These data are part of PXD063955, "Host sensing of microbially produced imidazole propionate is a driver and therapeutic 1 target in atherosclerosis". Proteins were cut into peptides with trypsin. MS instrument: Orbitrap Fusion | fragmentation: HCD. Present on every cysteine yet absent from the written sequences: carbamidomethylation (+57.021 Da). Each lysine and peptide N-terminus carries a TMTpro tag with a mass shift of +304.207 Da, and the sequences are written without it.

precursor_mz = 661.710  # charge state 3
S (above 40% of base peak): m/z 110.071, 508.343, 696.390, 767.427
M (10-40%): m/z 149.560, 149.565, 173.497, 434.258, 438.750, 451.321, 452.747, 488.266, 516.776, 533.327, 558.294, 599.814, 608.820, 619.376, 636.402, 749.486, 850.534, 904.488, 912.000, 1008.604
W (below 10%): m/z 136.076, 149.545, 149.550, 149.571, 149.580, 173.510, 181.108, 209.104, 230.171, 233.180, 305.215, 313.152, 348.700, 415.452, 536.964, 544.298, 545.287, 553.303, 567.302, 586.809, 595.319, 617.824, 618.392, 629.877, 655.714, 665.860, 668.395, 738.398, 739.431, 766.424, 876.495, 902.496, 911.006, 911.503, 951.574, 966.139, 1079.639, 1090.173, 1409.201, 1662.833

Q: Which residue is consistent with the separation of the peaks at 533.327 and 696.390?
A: The gap comes to 163.063. The residue that fits is tyrosine (Y), residue mass 163.063.

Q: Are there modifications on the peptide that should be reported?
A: No, none.

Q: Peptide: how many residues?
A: Residue count: 13.

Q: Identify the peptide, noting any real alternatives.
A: EVYAHAGTTLQGK
Certainty: 0.99

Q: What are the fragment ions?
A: 767.427: b4; 110.071: H immonium; 508.343: y2; 696.390: b3; 452.747: b5^2; 636.402: y3; 516.776: b7^2; 558.294: b8-H2O^2; 488.266: b6^2; 533.327: b2; 749.486: y4; 434.258: b1; 619.376: y3-NH3; 451.321: y1; 608.820: b9-H2O^2; 1008.604: y7; 850.534: y5; 904.488: b5; 305.215: cleaved tag; 567.302: b8^2; 1079.639: y8; 209.104: internal AH; 739.431: a4; 738.398: b11^2; 617.824: b9^2; 136.076: Y immonium; 668.395: a3; 618.392: y3-H2O; 876.495: a5; 951.574: y6; 655.714: precursor-H2O^3; 181.108: internal AH-CO

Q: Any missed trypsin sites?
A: None were missed.